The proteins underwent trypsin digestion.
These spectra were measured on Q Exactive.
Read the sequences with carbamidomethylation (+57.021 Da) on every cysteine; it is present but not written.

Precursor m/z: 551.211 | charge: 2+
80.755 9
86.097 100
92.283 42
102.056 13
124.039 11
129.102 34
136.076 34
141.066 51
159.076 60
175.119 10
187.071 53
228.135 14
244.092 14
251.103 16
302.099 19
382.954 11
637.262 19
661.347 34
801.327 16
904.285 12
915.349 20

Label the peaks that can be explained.
102.056 = immonium E, 136.076 = immonium Y, 159.076 = a2+, 175.119 = y1+, 187.071 = b2+, 302.099 = b3+, 637.262 = y5+, 915.349 = y7+

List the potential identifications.
GEDYDESMR [99%]

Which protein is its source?
Aminoglycoside phosphotransferase domain-containing protein (THAPSDRAFT_25837, B8CG92, Thalassiosira pseudonana), residues 615 to 623.

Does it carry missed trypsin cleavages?
Count: 0.

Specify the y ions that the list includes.
y1, y5 and y7.

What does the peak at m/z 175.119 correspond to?
Identity of m/z 175.119: y1+ - the last residue (R), charge 1+.